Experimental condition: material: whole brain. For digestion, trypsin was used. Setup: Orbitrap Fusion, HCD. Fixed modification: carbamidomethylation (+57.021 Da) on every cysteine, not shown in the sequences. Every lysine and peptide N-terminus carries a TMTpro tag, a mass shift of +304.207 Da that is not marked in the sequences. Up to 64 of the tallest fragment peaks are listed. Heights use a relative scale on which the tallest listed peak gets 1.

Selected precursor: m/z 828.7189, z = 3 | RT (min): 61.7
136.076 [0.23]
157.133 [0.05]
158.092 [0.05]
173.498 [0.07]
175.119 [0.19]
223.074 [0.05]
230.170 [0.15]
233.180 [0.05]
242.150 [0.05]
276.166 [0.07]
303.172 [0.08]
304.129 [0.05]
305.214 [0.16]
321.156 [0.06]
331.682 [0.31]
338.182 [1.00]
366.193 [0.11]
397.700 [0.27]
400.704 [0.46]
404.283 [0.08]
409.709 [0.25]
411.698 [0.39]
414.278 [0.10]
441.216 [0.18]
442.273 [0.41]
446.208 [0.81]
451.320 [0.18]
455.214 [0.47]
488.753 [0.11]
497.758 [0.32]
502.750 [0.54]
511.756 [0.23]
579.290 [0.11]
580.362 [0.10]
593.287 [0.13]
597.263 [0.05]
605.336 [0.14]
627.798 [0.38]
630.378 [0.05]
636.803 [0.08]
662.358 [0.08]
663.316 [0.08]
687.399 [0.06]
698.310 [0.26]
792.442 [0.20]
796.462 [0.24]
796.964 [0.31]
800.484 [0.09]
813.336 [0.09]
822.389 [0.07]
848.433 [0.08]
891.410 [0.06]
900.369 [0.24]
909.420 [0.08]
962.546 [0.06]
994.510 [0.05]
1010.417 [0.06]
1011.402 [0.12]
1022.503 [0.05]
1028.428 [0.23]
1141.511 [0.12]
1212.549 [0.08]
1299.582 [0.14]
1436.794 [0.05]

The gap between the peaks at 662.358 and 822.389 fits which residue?
Gap: 160.031 | Match: cysteine (C) with carbamidomethylation | Residue mass: 160.031

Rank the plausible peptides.
HYGCSLYSAIQSDTSGDYR (confident, 99%)

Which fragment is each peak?
175.12 y1 +R, 338.18 y2 +Y, 597.26 y5 +SGD, 698.31 y6 +T, 813.34 y7 +D, 900.37 y8 +S, 1028.43 y9 +Q, 1141.51 y10 +I, 1212.55 y11 +A, 1299.58 y12 +S, 442.27 b1 +H, 605.34 b2 +Y, 303.17 b2^2, 662.36 b3 +G, 331.68 b3^2, 822.39 b4 +C, 411.70 b4^2, 909.42 b5 +S, 455.21 b5^2, 1022.50 b6 +L, 511.76 b6^2, 593.29 b7^2 +Y, 636.80 b8^2 +S, 158.09 y1-NH3, 321.16 y2-NH3, 1010.42 y9-H2O, 1011.40 y9-NH3, 891.41 b5-H2O, 446.21 b5-H2O^2, 502.75 b6-H2O^2, 627.80 b8-H2O^2, 663.32 b9-H2O^2, 414.28 a1, 994.51 a6, 242.15 IQ internal, 136.08 imm Y, 305.21 cleaved tag

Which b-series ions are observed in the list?
b1, b2, b3, b4, b5, b6, b7 and b8.

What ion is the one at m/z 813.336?
At m/z 813.336 the ion is y7, which denotes the last 7 residues (DTSGDYR), charge 1+.

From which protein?
Annexin A3 (Anxa3, P14669), residues 295 to 313.